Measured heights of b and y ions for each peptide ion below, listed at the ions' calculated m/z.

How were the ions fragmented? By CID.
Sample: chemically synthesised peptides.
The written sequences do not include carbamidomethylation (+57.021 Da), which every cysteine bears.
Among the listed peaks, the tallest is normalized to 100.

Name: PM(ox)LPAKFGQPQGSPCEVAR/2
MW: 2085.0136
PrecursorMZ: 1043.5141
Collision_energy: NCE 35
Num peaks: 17
731.350 29 y6
780.883 12 y14++
818.383 6 y7
864.928 88 y16++
875.404 12 y8
921.470 41 y17++
986.513 35 b9
994.988 6 y18++
1003.463 18 y9
1100.515 100 y10
1211.624 12 b11
1228.574 6 y11
1285.595 53 y12
1355.678 12 b13
1432.664 47 y13
1560.759 12 y14
1728.849 18 y16

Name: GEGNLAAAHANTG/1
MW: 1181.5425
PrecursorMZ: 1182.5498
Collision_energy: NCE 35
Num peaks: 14
499.226 27 y5
542.257 2 b6
570.263 15 y6
641.300 14 y7
684.331 4 b8
712.337 10 y8
821.390 71 b9
825.421 6 y9
892.427 100 b10
939.464 3 y10
996.486 35 y11
1006.470 54 b11
1107.518 56 b12
1125.528 1 y12

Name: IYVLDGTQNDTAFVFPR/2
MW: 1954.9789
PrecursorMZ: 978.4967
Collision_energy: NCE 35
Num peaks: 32
272.172 1 y2
277.155 2 b2
376.223 8 b3
419.240 100 y3
489.307 5 b4
518.309 26 y4
604.334 12 b5
661.356 2 b6
665.377 57 y5
734.347 3 y13++
736.414 18 y6
762.403 5 b7
790.889 20 y14++
837.462 12 y7
840.423 22 y15++
890.462 10 b8
921.955 3 y16++
952.489 12 y8
1004.505 4 b9
1066.532 27 y9
1119.532 8 b10
1194.590 21 y10
1220.579 8 b11
1291.616 24 b12
1295.638 8 y11
1352.659 38 y12
1438.685 15 b13
1467.686 27 y13
1537.753 77 b14
1580.770 8 y14
1684.822 29 b15
1781.875 2 b16

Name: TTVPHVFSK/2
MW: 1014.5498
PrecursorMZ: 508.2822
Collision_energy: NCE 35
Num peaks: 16
147.113 1 y1
203.103 8 b2
234.145 2 y2
302.171 2 b3
309.174 5 y5++
357.700 12 y6++
381.213 5 y3
407.235 26 y7++
457.758 2 y8++
480.282 16 y4
617.341 4 y5
635.351 2 b6
714.393 100 y6
782.420 2 b7
813.462 16 y7
869.452 3 b8

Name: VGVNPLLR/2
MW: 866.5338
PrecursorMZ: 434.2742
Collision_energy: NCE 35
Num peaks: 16
157.097 8 b2
175.119 8 y1
249.674 4 y4++
256.166 17 b3
288.203 7 y2
306.695 5 y5++
356.229 24 y6++
370.208 37 b4
384.740 2 y7++
401.287 3 y3
498.340 100 y4
580.345 2 b6
612.383 83 y5
693.429 5 b7
711.451 18 y6
768.473 26 y7

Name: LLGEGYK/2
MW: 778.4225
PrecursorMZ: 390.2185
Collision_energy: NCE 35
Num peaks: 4
227.175 29 b2
367.198 2 y3
553.262 100 y5
666.346 9 y6

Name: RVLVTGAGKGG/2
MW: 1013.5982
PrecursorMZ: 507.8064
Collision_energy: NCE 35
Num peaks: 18
256.177 2 b2
261.156 7 y3
318.177 10 y4
369.261 11 b3
389.214 3 y5
441.780 13 b9++
446.236 6 y6
468.329 33 b4
470.290 51 b10++
547.283 10 y7
569.377 18 b5
626.398 15 b6
646.352 4 y8
697.436 75 b7
754.457 100 b8
759.436 2 y9
858.504 3 y10
882.552 8 b9

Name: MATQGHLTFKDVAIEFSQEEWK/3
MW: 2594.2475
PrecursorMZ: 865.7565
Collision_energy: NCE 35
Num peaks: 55
296.142 2 y4++
304.133 4 b3
333.192 17 y2
360.172 4 y5++
370.181 2 b7++
403.688 5 y6++
420.705 1 b8++
432.191 2 b4
462.235 12 y3
477.222 4 y7++
489.213 2 b5
494.239 4 b9++
541.743 10 y8++
558.287 8 b10++
591.277 18 y4
598.285 10 y9++
615.800 18 b11++
626.271 13 b6
633.804 6 y10++
665.335 37 b12++
683.338 8 y11++
700.853 72 b13++
719.336 25 y5
739.356 17 b7
740.851 18 y12++
757.395 86 b14++
804.899 10 y13++
806.368 54 y6
821.917 45 b15++
840.403 25 b8
878.433 5 y14++
895.451 48 b16++
928.957 7 y15++
938.967 14 b17++
953.436 87 y7
985.499 10 y16++
987.472 20 b9
1002.996 14 b18++
1054.028 6 y17++
1067.517 24 b19++
1082.479 100 y8
1115.567 7 b10
1132.039 54 b20++
1146.568 7 y19++
1195.563 58 y9
1197.092 24 y20++
1225.078 8 b21++
1230.594 5 b11
1232.611 7 y21++
1266.600 36 y10
1329.662 7 b12
1365.668 7 y11
1400.699 7 b13
1480.695 4 y12
1513.783 2 b14

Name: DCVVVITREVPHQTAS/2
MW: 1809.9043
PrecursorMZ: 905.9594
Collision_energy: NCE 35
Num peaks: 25
276.065 2 b2
375.133 8 b3
406.193 5 y4
472.255 3 b8++
474.202 7 b4
536.776 7 b9++
543.252 7 y5
563.286 2 y10++
573.270 6 b5
586.311 2 b10++
619.828 2 y11++
634.837 2 b11++
640.305 100 y6
669.362 4 y12++
686.354 5 b6
703.366 13 b12++
718.896 3 y13++
739.373 7 y7
767.396 44 b13++
768.431 10 y14++
787.402 6 b7
817.920 33 b14++
848.446 24 y15++
853.438 57 b15++
868.416 5 y8

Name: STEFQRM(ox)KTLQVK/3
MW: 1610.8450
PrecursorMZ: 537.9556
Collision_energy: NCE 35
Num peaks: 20
189.087 8 b2
246.181 4 y2
318.130 4 b3
432.255 15 y7++
465.198 4 b4
487.324 31 y4
510.305 38 y8++
512.748 8 b8++
563.271 8 b9++
574.334 27 y9++
588.372 27 y5
619.814 4 b10++
647.869 69 y10++
683.843 19 b11++
712.390 100 y11++
716.466 8 y6
733.377 23 b12++
749.358 4 b6
762.914 15 y12++
896.393 4 b7

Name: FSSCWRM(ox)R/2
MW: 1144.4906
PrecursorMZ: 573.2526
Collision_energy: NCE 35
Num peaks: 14
175.119 58 y1
235.108 58 b2
322.140 50 b3
332.671 17 y4++
412.686 25 y5++
456.202 58 y6++
478.255 17 y3
482.170 58 b4
486.197 25 b7++
499.718 83 y7++
664.335 33 y4
668.250 33 b5
824.351 75 b6
971.386 100 b7

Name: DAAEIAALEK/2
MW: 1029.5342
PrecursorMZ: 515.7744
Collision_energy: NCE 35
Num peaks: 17
187.071 25 b2
258.108 30 b3
276.155 10 y2
387.151 49 b4
389.239 15 y3
422.742 26 y8++
458.261 3 y9++
460.277 48 y4
500.235 49 b5
531.314 81 y5
571.272 32 b6
642.309 16 b7
644.398 100 y6
755.393 16 b8
773.440 76 y7
844.477 65 y8
884.436 15 b9